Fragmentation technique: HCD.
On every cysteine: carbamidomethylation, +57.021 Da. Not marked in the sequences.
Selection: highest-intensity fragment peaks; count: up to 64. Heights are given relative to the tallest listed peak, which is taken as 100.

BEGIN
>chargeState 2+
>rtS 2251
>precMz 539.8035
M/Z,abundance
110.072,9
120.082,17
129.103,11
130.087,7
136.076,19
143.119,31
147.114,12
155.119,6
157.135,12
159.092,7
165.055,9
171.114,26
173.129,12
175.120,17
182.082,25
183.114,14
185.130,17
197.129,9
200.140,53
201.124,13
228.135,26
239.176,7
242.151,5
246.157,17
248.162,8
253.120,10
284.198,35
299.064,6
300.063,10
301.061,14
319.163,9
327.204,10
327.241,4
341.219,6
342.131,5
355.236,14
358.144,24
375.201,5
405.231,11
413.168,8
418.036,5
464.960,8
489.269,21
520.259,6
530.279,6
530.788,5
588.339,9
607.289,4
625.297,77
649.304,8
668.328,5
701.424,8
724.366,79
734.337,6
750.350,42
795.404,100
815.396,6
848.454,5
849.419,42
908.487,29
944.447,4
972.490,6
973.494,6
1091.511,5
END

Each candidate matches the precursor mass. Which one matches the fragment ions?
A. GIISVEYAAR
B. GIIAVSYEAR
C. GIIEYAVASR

(B)
Totals of matched b and y ions: 6 for A, 10 for B and 5 for C.

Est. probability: 0.99
Matched peaks: 795.404 -> y7+; 724.366 -> y6+; 625.297 -> y5+; 284.198 -> b3+; 143.119 -> a2+; 908.487 -> y8+; 171.114 -> b2+; 136.076 -> Imm-Y; 185.130 -> internal IA; 246.157 -> y2+; 175.120 -> y1+; 355.236 -> b4+; 157.135 -> internal IA-CO; 520.259 -> y4-H2O+; 375.201 -> y3+; 607.289 -> y5-H2O+; 327.241 -> a4+